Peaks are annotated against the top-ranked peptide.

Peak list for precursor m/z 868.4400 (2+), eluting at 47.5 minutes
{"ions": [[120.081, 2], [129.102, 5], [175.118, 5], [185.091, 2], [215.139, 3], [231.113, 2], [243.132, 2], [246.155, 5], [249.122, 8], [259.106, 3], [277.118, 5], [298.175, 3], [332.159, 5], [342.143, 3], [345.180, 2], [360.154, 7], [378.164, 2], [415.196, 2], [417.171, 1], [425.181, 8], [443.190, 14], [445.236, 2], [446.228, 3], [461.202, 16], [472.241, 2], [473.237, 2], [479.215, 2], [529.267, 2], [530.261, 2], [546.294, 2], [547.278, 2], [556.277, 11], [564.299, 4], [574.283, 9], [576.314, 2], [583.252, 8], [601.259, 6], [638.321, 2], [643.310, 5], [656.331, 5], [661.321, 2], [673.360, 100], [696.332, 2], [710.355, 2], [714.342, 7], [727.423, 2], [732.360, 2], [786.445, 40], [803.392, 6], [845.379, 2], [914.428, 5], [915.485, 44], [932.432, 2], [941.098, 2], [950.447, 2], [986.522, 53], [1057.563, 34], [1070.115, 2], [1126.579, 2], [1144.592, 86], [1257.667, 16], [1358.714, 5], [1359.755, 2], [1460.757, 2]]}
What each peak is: 120.08 is Imm-F | 175.12 is y1 | 215.14 is int TL | 243.13 is int EL | 249.12 is a2 | 259.11 is b2-H2O | 277.12 is b2 | 360.15 is b3-H2O | 378.16 is b3 | 461.20 is b4-H2O | 479.22 is b4 | 574.28 is b5-H2O | 576.31 is y6 | 656.33 is y7-NH3 | 661.32 is b6-H2O | 673.36 is y7 | 732.36 is b7-H2O | 786.45 is y8 | 803.39 is b8-H2O | 915.49 is y9 | 932.43 is b9-H2O | 950.45 is b9 | 986.52 is y10 | 1057.56 is y11 | 1126.58 is y12-H2O | 1144.59 is y12 | 1257.67 is y13 | 1358.71 is y14
Matches:
1. EFTTLSAAELPGSSAVR (confidence 0.90)
Mods: none
Share of listed intensity explained: 78%
Bond coverage: 11 of 16
Species: Homo sapiens
Neutral mass: 1734.865 Da

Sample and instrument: Taxonomy: Homo sapiens. The method of fragmentation was HCD.